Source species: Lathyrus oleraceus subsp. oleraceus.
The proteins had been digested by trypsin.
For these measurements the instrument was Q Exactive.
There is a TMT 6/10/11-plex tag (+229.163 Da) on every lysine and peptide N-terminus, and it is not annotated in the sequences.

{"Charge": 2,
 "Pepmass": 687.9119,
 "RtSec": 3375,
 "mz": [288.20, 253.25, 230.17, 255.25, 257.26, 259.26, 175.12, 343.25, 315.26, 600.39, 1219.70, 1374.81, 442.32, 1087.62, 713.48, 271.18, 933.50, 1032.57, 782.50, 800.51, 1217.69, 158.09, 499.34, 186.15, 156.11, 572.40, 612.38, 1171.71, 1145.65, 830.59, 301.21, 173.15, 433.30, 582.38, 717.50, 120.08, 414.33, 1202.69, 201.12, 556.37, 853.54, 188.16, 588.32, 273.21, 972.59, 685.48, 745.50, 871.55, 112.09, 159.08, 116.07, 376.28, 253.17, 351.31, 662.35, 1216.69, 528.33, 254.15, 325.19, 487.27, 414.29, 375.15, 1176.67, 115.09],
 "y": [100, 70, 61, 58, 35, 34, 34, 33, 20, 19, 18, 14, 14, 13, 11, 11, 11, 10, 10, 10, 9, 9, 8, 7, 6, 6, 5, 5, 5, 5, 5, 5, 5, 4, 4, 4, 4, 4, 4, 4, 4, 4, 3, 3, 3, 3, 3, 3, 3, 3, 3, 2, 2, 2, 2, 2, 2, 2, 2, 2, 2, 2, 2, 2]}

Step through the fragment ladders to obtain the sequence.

For precursor m/z 687.9119 and charge 2+: neutral mass 1373.809 Da.

The y series goes from the C-terminus, and its starting value is water plus a proton (19.018):
y1 175.12: +156.10 = R
y2 288.20: +113.08 = L/I
y(n) 662.35: +374.15 = a gap that this step does not resolve
y(n) 933.50: +271.15 = a gap that this step does not resolve
y(n) 1032.57: +99.07 = V
Final y -> MH+: 342.25 = L/I with the terminal +229.16

Here is the b series, read from the N-terminus and starting from a proton (1.007):
b1 343.25: +342.24 = L/I with the terminal +229.16
b2 442.32: +99.07 = V
b3 499.34: +57.02 = G
b4 600.39: +101.05 = T
b5 713.48: +113.09 = L/I
b6 800.51: +87.03 = S
b7 871.55: +71.04 = A
b8 972.59: +101.04 = T
b9 1087.62: +115.03 = D
Taking water and the last b ion from MH+ leaves 269.19 = possibly L/I + R (order not shown)

So the match is LVGTLSATDLR, and its mass works out to 1373.808 Da. Telling L from I takes more than these masses.

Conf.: 0.99
Annotated peaks: 175.12: y1+, 288.20: y2+, 662.35: y6+, 933.50: y9+, 1032.57: y10+, 343.25: b1+, 442.32: b2+, 499.34: b3+, 600.39: b4+, 713.48: b5+, 800.51: b6+, 871.55: b7+, 972.59: b8+, 1087.62: b9+, 158.09: y1-NH3+, 271.18: y2-NH3+, 582.38: b4-H2O+, 782.50: b6-H2O+, 853.54: b7-H2O+, 315.26: a1+, 414.33: a2+, 572.40: a4+, 685.48: a5+, 1374.81: p+, 159.08: int. GT, 201.12: int. LS, 375.15: int. SATD, 112.09: immonium R-NH3, 230.17: tag ion